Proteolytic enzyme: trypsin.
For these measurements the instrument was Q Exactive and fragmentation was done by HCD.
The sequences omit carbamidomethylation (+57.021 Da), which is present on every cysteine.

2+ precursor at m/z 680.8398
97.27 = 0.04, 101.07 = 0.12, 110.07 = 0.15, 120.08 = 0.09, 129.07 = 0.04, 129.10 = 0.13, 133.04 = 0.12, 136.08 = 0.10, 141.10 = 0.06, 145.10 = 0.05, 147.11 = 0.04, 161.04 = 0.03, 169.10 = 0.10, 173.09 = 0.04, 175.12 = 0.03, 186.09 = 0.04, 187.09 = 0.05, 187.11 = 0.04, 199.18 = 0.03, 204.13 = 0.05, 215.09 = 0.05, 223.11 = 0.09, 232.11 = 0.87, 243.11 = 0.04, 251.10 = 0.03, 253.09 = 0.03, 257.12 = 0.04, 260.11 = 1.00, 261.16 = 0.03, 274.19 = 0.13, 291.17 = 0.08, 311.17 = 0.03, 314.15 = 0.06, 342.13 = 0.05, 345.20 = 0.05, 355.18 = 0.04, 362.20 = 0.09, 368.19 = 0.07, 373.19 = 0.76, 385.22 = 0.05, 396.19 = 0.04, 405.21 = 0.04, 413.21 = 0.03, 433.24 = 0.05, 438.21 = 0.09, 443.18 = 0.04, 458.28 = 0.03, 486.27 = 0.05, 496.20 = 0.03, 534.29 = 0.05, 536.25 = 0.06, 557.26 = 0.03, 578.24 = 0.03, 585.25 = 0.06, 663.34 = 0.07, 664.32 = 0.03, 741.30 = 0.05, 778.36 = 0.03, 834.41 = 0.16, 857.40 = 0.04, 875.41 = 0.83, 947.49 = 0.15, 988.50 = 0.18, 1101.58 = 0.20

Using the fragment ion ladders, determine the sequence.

For the precursor at m/z 680.8398 in charge state 2+, the neutral mass is 1359.665 Da.

y series, reading in from the C-terminus, initial value water plus a proton (19.018):
y1 147.11: +128.09 = K
y2 204.13: +57.02 = G
y3 291.17: +87.04 = S
y4 362.20: +71.03 = A
y5 433.24: +71.04 = A
y6 534.29: +101.05 = T
y7 663.34: +129.05 = E
y8 778.36: +115.02 = D
y9 875.41: +97.05 = P
y10 988.50: +113.09 = L/I
y11 1101.58: +113.08 = L/I
From the last y ion to the whole peptide (MH+): 259.09 = a gap that may be C(+57.02) + V, or M + Q (this step gives no order)

The b series is read from the N-terminus and starts from a proton (1.007):
b2 260.11: +259.10 = a gap that may be C(+57.02) + V, or M + Q (this step gives no order)
b3 373.19: +113.08 = L/I
b4 486.27: +113.08 = L/I

That gives (259.10 Da)LLPDETAASGK; these steps do not settle the rest. Any L could be I.

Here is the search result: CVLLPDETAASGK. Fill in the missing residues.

259.10: C[Carbamidomethyl]V, 259.099 by calculation
Total: 1359.670 Da calculated, 1359.665 Da from the precursor.

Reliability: near certain, 99%
Ions assigned: [(147.11, "y1"), (204.13, "y2"), (291.17, "y3"), (362.20, "y4"), (433.24, "y5"), (534.29, "y6"), (663.34, "y7"), (778.36, "y8"), (875.41, "y9"), (438.21, "y9^2"), (988.50, "y10"), (1101.58, "y11"), (260.11, "b2"), (373.19, "b3"), (486.27, "b4"), (129.10, "y1-H2O"), (187.11, "y2-NH3"), (857.40, "y9-H2O"), (355.18, "b3-H2O"), (133.04, "a1"), (232.11, "a2"), (345.20, "a3"), (458.28, "a4"), (145.10, "internal-TA-CO"), (173.09, "internal-TA"), (342.13, "internal-PDE"), (443.18, "internal-PDET"), (585.25, "internal-PDETAA")]